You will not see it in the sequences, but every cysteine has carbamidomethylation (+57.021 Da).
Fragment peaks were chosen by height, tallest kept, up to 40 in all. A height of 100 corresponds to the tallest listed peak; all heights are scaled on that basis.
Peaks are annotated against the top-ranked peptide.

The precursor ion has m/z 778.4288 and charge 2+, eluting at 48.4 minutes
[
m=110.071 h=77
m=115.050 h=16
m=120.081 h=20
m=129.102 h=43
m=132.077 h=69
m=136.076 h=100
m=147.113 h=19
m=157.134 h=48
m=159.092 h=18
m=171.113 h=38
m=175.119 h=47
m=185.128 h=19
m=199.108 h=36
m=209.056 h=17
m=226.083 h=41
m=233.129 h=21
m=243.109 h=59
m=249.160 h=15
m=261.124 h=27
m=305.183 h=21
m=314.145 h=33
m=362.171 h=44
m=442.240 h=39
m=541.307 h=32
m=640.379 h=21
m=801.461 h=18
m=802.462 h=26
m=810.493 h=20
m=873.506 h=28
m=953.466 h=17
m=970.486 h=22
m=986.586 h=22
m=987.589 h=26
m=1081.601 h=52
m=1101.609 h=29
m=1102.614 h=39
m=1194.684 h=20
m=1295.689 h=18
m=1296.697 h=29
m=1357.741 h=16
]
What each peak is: y1 (147.113), y3 (305.183), y4 (442.240), y5 (541.307), y6 (640.379), y8 (810.493), y11 (1081.601), y12 (1194.684), y13 (1357.741), b2 (199.108), b3 (362.171), y1-18 (129.102), a2 (171.113), internal PY-28 (233.129), internal PY (261.124), imm(H) (110.071), imm(Y) (136.076)
Peptide: TPYLGDVAVVVHTGK
Confidence: confident, 99%
Also possible: none
Formula: C71H114N18O21
Calculated mass: 1554.8406 Da
Explained intensity: 48%
Cleavages seen: 9 of 14
Protein match: Dihydropyrimidinase-related protein 5 (DPYSL5, A0A5F9DL31)
Protein positions: 588-602
Residues whose order the peaks leave open: T1-P2, G5-V7, A8-V9, T13-G14

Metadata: Sample origin: Oryctolagus cuniculus. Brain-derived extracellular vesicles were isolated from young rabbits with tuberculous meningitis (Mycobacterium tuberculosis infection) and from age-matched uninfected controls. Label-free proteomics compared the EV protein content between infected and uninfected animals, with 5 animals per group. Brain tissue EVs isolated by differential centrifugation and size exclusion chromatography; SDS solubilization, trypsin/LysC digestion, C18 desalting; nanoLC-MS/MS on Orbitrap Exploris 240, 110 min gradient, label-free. Conditions of this sample: material: brain-derived extracellular vesicles. The digest was prepared with trypsin. Recorded on Orbitrap Exploris 240.